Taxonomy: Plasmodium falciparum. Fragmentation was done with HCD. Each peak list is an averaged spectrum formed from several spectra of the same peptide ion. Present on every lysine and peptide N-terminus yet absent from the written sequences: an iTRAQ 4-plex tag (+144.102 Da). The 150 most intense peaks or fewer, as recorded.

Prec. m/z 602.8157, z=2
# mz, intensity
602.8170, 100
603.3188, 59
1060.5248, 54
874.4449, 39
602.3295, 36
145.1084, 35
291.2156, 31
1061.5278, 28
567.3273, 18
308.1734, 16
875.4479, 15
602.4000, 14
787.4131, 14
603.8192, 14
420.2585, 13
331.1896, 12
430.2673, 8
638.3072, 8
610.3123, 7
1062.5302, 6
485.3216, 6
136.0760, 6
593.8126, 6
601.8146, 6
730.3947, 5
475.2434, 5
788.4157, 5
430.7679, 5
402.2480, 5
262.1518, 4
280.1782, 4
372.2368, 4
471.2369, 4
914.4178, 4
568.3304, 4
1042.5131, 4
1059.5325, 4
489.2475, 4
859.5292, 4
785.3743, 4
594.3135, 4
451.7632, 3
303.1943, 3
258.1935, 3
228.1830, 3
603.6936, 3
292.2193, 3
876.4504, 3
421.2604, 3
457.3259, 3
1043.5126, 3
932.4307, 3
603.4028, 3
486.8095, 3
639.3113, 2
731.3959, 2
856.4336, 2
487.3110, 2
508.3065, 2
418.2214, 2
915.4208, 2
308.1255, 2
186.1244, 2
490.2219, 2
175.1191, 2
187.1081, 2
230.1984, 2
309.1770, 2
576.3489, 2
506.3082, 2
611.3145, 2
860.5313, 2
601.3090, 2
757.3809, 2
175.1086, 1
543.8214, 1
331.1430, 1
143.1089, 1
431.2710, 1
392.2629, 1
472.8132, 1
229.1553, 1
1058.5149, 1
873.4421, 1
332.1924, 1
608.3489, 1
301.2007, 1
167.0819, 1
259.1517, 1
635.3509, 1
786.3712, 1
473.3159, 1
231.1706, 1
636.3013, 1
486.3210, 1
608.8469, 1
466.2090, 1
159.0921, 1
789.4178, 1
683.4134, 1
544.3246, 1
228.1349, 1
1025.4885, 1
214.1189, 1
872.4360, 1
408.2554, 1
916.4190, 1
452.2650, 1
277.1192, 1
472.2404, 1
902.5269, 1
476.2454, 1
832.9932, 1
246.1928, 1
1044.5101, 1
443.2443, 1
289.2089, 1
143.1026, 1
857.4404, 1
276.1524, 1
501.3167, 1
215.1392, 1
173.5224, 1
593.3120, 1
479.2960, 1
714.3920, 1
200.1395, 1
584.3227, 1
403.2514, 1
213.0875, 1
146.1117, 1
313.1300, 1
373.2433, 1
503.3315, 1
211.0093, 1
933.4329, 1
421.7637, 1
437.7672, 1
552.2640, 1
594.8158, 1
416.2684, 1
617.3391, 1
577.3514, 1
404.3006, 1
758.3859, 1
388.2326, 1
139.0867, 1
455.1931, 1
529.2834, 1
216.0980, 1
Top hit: WSGYFEK [99%]
PTMs: only the fixed ones | Formula: C53[13C]6H81N11[15N]2O14 | Calculated mass: 1203.6168 Da | Share of listed intensity explained: 58% | Bonds covered: 6 of 6 | Protein match: Glutathione S-transferase (GST, Q8ILQ7) | Position in protein: 131-137 | Species: Plasmodium falciparum
Fragment ions:
136.0760  immonium Y
145.1084  whole tag
146.1117  whole tag iso1
159.0921  immonium W
277.1192  int FE
291.2156  y1
292.2193  y1 iso1
303.1943  a1
308.1255  int SGY
331.1896  b1
332.1924  b1 iso1
402.2480  y2-H2O
403.2514  y2-H2O iso1
418.2214  b2
420.2585  y2
421.2604  y2 iso1
455.1931  int SGYF
475.2434  b3
476.2454  b3 iso1
567.3273  y3
568.3304  y3 iso1
593.8126  precursor-H2O^2+
594.3135  precursor-H2O^2+ iso1
594.8158  precursor-H2O^2+ iso2
602.8170  precursor^2+
603.3188  precursor^2+ iso1
603.8192  precursor^2+ iso2
610.3123  a4
611.3145  a4 iso1
638.3072  b4
639.3113  b4 iso1
730.3947  y4
731.3959  y4 iso1
757.3809  a5
758.3859  a5 iso1
785.3743  b5
786.3712  b5 iso1
787.4131  y5
788.4157  y5 iso1
789.4178  y5 iso2
856.4336  y6-H2O
857.4404  y6-H2O iso1
874.4449  y6
875.4479  y6 iso1
876.4504  y6 iso2
914.4178  b6
915.4208  b6 iso1
916.4190  b6 iso2